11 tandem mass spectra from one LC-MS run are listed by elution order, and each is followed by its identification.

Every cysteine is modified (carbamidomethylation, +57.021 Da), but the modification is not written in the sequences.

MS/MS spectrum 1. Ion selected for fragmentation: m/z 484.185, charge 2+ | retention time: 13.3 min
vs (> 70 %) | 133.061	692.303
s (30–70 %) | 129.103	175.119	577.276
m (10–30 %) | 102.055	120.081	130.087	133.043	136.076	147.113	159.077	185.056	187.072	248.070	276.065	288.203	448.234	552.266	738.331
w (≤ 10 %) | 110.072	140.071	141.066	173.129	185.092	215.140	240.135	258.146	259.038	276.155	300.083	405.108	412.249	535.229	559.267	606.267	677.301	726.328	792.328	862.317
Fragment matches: 102.055 = imm E | 133.043 = imm C(cam) | 175.119 = y1 | 248.070 = a2 | 276.065 = b2 | 288.203 = y2 | 405.108 = internal CDE | 448.234 = y3 | 559.267 = y4-H2O | 577.276 = y4 | 692.303 = y5
Peptide matches:
* DCDECIR (99%)
Intensity explained: 45%
Backbone bonds with an ion: 5 of 6
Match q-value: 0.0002
Protein: Stress-induced-phosphoprotein 1 (LOC116296946, A0A6P8I070)
Residues: 426-432

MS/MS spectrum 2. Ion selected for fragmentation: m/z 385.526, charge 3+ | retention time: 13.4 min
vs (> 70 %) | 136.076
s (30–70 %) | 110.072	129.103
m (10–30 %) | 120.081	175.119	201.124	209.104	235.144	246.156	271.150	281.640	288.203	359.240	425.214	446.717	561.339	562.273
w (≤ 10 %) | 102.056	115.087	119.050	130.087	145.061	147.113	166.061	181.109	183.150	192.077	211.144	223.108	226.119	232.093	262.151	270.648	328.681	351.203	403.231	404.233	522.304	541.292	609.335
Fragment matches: 110.072 = imm H | 136.076 = imm Y | 145.061 = internal SG | 175.119 = y1 | 232.093 = internal SGS | 235.144 = a2 | 262.151 = y2 | 281.640 = y4^2 | 425.214 = y3 | 446.717 = y8^2 | 562.273 = y4
Peptide matches:
* YVSGSVHYSR (99%)
Intensity explained: 49%
Backbone bonds with an ion: 5 of 9
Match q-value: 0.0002
Protein: Beta-galactosidase (LOC116296428, A0A6P8HY59)
Residues: 46-55

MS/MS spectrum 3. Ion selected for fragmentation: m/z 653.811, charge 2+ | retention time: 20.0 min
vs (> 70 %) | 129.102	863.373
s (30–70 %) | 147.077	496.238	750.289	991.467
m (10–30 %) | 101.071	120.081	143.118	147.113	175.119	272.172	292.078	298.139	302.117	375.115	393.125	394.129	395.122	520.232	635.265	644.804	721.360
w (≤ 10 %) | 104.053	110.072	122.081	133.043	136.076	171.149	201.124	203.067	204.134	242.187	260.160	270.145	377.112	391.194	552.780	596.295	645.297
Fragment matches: 175.119 = y1 | 201.124 = internal SI | 203.067 = b2 | 242.187 = internal IK | 298.139 = b3-H2O | 391.194 = y3 | 496.238 = y8^2 | 520.232 = y4 | 552.780 = y9^2 | 596.295 = y10^2 | 635.265 = y5 | 644.804 = p-H2O^2 | 645.297 = p-NH3^2 | 750.289 = y6 | 863.373 = y7 | 991.467 = y8
Peptide matches:
* DSIKLDDESER (99%)
Intensity explained: 48%
Backbone bonds with an ion: 9 of 10
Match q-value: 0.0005
Protein: Cullin-associated NEDD8-dissociated protein 1-like isoform X1 (LOC116298808, A0A6P8I7D8)
Residues: 37-47

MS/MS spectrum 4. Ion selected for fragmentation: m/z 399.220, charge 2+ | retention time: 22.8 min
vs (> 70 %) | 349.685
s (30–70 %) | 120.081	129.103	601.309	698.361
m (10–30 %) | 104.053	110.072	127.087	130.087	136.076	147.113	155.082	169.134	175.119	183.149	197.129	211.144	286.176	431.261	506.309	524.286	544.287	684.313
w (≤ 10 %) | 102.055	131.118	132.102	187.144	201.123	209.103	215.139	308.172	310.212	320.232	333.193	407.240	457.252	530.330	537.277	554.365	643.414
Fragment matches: 129.103 = y1-H2O | 130.087 = y1-NH3 | 147.113 = y1 | 169.134 = a2 | 197.129 = b2 | 333.193 = y2 | 349.685 = y6^2 | 544.287 = y4 | 601.309 = y5 | 698.361 = y6
Peptide matches:
* VPGPNWK (99%)
Intensity explained: 45%
Backbone bonds with an ion: 5 of 6
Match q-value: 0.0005
Protein: Collagen triple helix repeat-containing protein 1-like (LOC116299076, A0A6P8I8I3)
Residues: 41-47

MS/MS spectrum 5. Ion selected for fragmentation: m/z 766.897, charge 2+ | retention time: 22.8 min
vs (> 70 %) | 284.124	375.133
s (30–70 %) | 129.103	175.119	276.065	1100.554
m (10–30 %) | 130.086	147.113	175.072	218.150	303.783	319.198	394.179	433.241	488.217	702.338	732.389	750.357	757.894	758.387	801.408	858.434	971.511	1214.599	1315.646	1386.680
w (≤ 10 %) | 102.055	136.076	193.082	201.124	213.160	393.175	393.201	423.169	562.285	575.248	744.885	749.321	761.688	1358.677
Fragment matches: 102.055 = imm E | 129.103 = y1-H2O | 130.086 = y1-NH3 | 147.113 = y1 | 201.124 = y2-NH3 | 218.150 = y2 | 319.198 = y3 | 433.241 = y4 | 562.285 = y5 | 702.338 = b6 | 732.389 = y7 | 757.894 = p-H2O^2 | 758.387 = p-NH3^2 | 801.408 = b7 | 858.434 = b8 | 971.511 = b9 | 1100.554 = b10 | 1214.599 = b11 | 1315.646 = b12 | 1386.680 = b13
Peptide matches:
* SRETVEVGLENTAK (90%)
Intensity explained: 45%
Backbone bonds with an ion: 8 of 13
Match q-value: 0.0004
Protein: 15-oxoprostaglandin 13-reductase (LOC116302321, A0A6P8IL17)
Residues: 319-332

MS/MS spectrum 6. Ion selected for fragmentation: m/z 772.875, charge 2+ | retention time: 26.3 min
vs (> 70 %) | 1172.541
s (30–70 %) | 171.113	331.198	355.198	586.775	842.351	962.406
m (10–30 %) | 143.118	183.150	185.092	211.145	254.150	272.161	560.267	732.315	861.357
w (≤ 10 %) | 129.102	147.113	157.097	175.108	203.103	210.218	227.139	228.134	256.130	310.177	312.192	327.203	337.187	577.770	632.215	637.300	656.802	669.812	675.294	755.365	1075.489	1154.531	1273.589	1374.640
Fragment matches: 129.102 = y1-H2O | 143.118 = a2 | 147.113 = y1 | 157.097 = internal PS-CO | 171.113 = b2 | 175.108 = internal TT-CO | 183.150 = internal PL-CO | 185.092 = internal PS | 203.103 = internal TT | 211.145 = internal PL | 254.150 = b3-H2O | 272.161 = b3 | 312.192 = internal TPL | 331.198 = y3 | 355.198 = b4-H2O | 560.267 = y6 | 577.770 = y12-H2O^2 | 586.775 = y12^2 | 637.300 = y13^2 | 675.294 = y7 | 732.315 = y8 | 861.357 = y9 | 962.406 = y10 | 1075.489 = y11 | 1154.531 = y12-H2O | 1172.541 = y12 | 1273.589 = y13 | 1374.640 = y14
Peptide matches:
* VATTPLTEGDGGDPSK (99%)
Intensity explained: 85%
Backbone bonds with an ion: 11 of 15
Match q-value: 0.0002
Protein: Sodium/potassium-transporting ATPase subunit alpha (LOC116297980, A0A6P8IAD9)
Residues: 33-48

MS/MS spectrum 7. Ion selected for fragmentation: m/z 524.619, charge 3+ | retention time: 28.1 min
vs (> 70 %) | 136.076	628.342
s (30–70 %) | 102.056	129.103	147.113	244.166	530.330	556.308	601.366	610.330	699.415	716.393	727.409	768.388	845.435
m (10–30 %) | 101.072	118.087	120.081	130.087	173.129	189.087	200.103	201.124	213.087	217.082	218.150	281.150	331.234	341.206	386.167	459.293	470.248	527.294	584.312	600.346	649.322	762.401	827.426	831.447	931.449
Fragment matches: 101.072 = imm Q | 102.056 = imm E | 129.103 = y1-H2O | 130.087 = y1-NH3 | 147.113 = y1 | 200.103 = internal AQ | 201.124 = y2-NH3 | 218.150 = y2 | 331.234 = y3 | 386.167 = internal DAAQ | 459.293 = y4 | 527.294 = b5 | 530.330 = y5 | 600.346 = a6 | 601.366 = y6 | 610.330 = b6-H2O | 628.342 = b6 | 699.415 = a7 | 716.393 = y7 | 727.409 = b7 | 827.426 = y8-H2O | 845.435 = y8
Peptide matches:
* LREGATVEDAAQIAK (99%)
Intensity explained: 59%
Backbone bonds with an ion: 10 of 14
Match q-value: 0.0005
Protein: Uncharacterized protein LOC116291000 (LOC116291000, A0A6P8HMV8)
Residues: 546-560

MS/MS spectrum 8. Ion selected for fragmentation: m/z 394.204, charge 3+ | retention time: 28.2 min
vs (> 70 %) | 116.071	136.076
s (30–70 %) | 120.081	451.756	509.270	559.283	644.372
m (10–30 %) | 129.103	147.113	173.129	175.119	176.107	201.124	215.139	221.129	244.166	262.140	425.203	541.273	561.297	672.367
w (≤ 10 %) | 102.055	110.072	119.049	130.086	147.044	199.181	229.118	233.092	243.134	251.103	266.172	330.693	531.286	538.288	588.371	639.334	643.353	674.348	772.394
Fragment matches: 102.055 = imm E | 136.076 = imm Y | 175.119 = y1 | 251.103 = a2 | 266.172 = y4^2 | 330.693 = y5^2 | 451.756 = y7^2 | 509.270 = y8^2 | 643.353 = y5-NH3 | 772.394 = y6-NH3
Peptide matches:
* YDIEESIRR (99%)
Intensity explained: 30%
Backbone bonds with an ion: 5 of 8
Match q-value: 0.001
Protein: Annexin (LOC116292804, A0A6P8HTJ7)
Residues: 384-392

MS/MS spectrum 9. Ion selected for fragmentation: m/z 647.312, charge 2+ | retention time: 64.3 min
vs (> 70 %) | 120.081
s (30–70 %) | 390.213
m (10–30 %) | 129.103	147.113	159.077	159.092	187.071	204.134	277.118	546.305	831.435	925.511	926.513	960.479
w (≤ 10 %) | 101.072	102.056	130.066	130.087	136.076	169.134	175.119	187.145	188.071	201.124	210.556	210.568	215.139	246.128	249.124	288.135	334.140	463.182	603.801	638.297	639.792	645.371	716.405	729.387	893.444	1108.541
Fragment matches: 102.056 = imm E | 120.081 = imm F | 129.103 = y1-H2O | 130.087 = y1-NH3 | 147.113 = y1 | 159.077 = a2 | 159.092 = imm W | 187.071 = b2 | 204.134 = y2 | 249.124 = internal FE-CO | 277.118 = internal FE | 334.140 = b3 | 390.213 = y3 | 463.182 = b4 | 546.305 = y5 | 645.371 = y6 | 716.405 = y7 | 831.435 = y8 | 960.479 = y9
Peptide matches:
* DAFEDAVGVWGK (99%)
Intensity explained: 68%
Backbone bonds with an ion: 9 of 11
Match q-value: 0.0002
Protein: Stereocilin-like (LOC116288759, A0A6P8HFT7)
Residues: 854-865

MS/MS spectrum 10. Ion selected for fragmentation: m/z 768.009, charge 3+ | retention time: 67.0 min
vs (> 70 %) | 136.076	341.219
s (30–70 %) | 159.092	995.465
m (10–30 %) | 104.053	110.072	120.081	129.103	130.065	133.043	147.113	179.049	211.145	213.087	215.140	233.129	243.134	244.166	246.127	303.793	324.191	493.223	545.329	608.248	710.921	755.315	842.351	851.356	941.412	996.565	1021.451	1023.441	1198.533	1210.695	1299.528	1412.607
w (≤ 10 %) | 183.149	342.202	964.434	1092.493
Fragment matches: 110.072 = imm H | 120.081 = imm F | 129.103 = y1-H2O | 133.043 = imm C(cam) | 136.076 = imm Y | 147.113 = y1 | 159.092 = imm W | 213.087 = internal PD | 233.129 = a2 | 493.223 = y3 | 608.248 = y4 | 755.315 = y5 | 842.351 = y6 | 941.412 = y7 | 1021.451 = y17^2 | 1299.528 = y11 | 1412.607 = y12
Peptide matches:
* YPDTYLHLGGDEVSFDCWK (99%)
Intensity explained: 50%
Backbone bonds with an ion: 9 of 18
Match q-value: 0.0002
Protein: Beta-hexosaminidase (LOC116287940, A0A6P8HD84)
Residues: 331-349

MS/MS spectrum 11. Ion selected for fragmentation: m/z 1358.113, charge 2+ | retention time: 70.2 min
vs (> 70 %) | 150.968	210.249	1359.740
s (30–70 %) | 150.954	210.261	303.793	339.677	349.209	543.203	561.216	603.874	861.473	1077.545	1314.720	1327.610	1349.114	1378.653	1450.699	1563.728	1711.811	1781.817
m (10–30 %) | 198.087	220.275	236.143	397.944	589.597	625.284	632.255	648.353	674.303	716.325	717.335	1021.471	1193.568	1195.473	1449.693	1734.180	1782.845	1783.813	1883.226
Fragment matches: 198.087 = b3-H2O | 349.209 = y3 | 543.203 = b6-H2O | 561.216 = b6 | 648.353 = y6 | 674.303 = b7 | 861.473 = y8 | 1021.471 = y18^2 | 1077.545 = y10 | 1349.114 = p-H2O^2 | 1378.653 = y12 | 1449.693 = y13 | 1450.699 = y13 isotope | 1563.728 = y14 | 1781.817 = y16
Peptide matches:
* AGSESEIMEAFNAWDSEGRGEITTK (90%)
Intensity explained: 37%
Backbone bonds with an ion: 10 of 24
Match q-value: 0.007
Protein: Calmodulin-like protein 12 (LOC116305655, A0A6P8IVY0)
Residues: 260-284

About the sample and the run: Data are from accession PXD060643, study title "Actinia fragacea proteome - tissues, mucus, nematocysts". Material from Actinia fragacea was analysed. Recorded for this sample: extract: SDT buffer protein extract, trypsin digest. Proteins were subjected to digestion with trypsin. The measurements used Q Exactive HF as the mass spectrometer and HCD for fragmentation.